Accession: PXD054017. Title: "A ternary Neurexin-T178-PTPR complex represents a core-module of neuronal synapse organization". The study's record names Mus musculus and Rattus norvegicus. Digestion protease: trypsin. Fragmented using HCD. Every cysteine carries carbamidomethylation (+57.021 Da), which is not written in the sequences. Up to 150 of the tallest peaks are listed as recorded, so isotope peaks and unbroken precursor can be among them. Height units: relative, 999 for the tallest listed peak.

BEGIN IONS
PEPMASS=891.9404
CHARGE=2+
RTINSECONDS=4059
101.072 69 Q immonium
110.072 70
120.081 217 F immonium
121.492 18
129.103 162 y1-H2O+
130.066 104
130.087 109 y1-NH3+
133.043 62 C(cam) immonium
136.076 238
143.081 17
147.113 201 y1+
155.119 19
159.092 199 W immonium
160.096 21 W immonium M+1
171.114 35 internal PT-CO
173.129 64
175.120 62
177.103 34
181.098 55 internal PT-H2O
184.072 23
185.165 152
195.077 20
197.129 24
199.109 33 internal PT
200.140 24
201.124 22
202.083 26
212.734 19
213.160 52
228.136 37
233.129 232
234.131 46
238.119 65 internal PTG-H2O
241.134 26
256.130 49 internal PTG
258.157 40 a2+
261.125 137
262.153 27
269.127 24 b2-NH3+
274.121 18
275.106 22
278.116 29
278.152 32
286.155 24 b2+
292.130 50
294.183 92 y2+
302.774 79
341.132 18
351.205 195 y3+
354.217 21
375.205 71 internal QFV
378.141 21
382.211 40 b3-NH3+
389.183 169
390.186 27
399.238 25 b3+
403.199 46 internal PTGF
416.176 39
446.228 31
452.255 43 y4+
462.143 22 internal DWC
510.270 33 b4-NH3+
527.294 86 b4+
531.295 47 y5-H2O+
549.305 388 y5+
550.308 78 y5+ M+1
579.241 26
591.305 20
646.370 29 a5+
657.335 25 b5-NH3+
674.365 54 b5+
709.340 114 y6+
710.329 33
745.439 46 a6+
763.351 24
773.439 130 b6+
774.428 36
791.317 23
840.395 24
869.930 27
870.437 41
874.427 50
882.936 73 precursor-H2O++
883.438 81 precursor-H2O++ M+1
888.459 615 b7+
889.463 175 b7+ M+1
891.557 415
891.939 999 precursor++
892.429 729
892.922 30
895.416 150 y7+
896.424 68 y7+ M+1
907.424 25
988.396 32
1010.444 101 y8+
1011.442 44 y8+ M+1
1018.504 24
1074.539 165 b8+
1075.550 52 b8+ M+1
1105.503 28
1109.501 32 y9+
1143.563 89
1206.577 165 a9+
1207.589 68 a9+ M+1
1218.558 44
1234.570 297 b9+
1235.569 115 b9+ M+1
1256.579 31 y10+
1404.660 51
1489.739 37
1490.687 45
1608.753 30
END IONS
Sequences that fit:
* [+27.9949]-RTIQFVDWCPTGFK, 85%
* something else, 15%
Mods: formylation on the N-terminus | Elemental formula: C82H119N21O22S | Calculated mass: 1781.8559 Da | Error: +5.8 ppm | Share of listed intensity explained: 61% | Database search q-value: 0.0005 | Residues whose order the peaks leave open: R1-T2